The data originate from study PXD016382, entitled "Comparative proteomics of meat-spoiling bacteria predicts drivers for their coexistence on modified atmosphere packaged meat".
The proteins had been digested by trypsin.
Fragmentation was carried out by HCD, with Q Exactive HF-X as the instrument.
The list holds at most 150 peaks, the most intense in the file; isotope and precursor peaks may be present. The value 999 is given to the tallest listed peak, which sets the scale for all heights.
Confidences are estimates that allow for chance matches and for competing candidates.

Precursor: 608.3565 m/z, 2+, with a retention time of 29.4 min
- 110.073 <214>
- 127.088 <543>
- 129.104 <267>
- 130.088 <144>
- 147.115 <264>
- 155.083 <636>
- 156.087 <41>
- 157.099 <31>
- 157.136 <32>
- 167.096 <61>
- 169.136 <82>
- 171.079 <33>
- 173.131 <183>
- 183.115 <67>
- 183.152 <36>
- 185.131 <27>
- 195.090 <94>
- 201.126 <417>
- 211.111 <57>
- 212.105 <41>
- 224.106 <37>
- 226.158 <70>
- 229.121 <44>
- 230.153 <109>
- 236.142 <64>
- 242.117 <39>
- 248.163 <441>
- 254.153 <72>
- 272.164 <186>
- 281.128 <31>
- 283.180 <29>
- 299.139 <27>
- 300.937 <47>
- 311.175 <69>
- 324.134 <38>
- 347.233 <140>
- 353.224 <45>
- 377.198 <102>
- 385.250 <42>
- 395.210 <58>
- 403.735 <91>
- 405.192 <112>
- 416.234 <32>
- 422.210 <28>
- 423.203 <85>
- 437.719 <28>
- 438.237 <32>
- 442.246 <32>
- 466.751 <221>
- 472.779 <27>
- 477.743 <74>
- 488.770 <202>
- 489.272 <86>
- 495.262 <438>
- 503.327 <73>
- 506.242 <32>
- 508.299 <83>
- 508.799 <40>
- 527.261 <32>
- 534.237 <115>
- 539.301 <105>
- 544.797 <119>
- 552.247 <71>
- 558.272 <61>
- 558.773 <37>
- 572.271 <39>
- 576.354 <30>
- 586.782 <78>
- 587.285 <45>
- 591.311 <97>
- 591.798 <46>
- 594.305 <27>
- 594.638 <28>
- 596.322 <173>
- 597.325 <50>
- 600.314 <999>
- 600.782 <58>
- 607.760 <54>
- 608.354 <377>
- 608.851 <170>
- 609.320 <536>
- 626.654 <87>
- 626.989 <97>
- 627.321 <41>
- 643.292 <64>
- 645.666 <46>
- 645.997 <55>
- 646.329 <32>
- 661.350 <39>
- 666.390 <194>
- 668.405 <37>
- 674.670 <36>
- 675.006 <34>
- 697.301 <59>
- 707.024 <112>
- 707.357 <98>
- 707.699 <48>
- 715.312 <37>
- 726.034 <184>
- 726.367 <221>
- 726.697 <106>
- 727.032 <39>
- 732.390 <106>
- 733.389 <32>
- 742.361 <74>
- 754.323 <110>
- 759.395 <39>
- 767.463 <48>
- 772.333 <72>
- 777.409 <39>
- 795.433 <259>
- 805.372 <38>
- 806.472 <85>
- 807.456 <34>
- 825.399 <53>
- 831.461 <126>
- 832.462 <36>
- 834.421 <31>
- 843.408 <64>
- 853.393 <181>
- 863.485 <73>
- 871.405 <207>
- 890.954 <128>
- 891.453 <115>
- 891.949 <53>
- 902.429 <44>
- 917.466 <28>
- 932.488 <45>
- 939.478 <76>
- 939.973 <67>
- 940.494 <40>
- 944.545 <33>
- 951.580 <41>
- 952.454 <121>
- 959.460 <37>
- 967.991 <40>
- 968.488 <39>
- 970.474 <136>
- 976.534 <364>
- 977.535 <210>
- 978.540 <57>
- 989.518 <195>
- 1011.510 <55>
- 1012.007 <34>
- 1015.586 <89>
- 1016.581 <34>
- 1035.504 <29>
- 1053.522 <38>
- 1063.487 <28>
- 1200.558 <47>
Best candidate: TVAIVANM(ox)KPR
How sure: 90%
Close rivals: -
Intensity explained: 14%; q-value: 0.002
Annotation:
* 173.131 = a2
* 183.115 = b2-H2O
* 201.126 = b2
* 254.153 = b3-H2O
* 272.164 = b3
* 385.250 = b4
* 416.234 = y7++
* 508.299 = y9++
* 508.799 = y9++ isotope
* 576.354 = precursor-CH4SO++
* 608.354 = precursor++
* 608.851 = precursor++ isotope
* 661.350 = y5
* 732.390 = y6
* 733.389 = y6 isotope
* 767.463 = y7-CH4SO
* 831.461 = y7
* 832.462 = y7 isotope
* 951.580 = y9-CH4SO
* 1015.586 = y9
* 1016.581 = y9 isotope